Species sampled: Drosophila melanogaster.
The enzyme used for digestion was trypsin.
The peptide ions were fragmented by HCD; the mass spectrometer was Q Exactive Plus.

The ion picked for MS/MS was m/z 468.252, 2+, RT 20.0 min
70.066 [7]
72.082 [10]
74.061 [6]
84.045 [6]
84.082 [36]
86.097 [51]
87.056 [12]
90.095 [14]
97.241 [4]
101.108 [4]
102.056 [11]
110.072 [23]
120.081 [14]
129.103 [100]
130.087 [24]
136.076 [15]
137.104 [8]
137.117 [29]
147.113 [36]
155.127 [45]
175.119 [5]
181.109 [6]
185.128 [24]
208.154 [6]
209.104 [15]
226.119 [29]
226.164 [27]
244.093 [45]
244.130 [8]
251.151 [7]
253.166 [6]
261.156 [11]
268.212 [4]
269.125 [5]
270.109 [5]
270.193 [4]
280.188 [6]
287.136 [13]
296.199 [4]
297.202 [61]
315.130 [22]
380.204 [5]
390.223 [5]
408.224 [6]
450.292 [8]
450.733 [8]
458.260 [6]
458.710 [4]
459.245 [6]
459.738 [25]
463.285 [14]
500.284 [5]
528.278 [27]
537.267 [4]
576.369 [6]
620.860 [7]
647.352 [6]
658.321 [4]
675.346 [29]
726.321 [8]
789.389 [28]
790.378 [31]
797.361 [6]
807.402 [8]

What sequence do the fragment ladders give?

Precursor m/z 468.252 at 2+ works out to 934.489 Da neutral mass.

y ladder from the C-terminus, baseline water + proton = 19.018:
y1 147.113: +128.095 = K
y2 261.156: +114.043 = N
y3 408.224: +147.068 = F
y4 537.267: +129.043 = E
From the final y ion to the whole peptide (MH+): 398.23 = a gap, not read here

Start at 1.007 (a proton) and follow the b series from the N-terminus:
b2 270.193: +269.186 = a mass that would fit L/I + R
b4 528.278: +258.085 = a gap consistent with E + E
b5 675.346: +147.068 = F
b6 789.389: +114.043 = N
How far from the last b ion to MH+ minus water? 128.10 = K

Between the cleavages of b 270.193 and y 537.267, by the precursor mass: 129.04 = E

Combined: [269.186 Da]EEFNK. These steps give only the mass of each gap.

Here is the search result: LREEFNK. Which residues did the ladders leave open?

- LR: calculated 269.185, observed 269.186
The whole peptide comes to 934.487 Da, against 934.489 measured.

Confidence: 99%
Interpreted peaks: {"84.045": "imm E-H2O", "84.082": "imm K-NH3", "86.097": "imm L/I", "87.056": "imm N", "101.108": "imm K", "102.056": "imm E", "120.081": "imm F", "129.103": "y1-H2O", "130.087": "y1-NH3", "147.113": "y1", "244.130": "y2-NH3", "253.166": "b2-NH3", "261.156": "y2", "270.193": "b2", "408.224": "y3", "459.245": "p-H2O++", "459.738": "p-NH3++", "500.284": "a4", "528.278": "b4", "537.267": "y4", "647.352": "a5", "658.321": "b5-NH3", "675.346": "b5", "789.389": "b6"}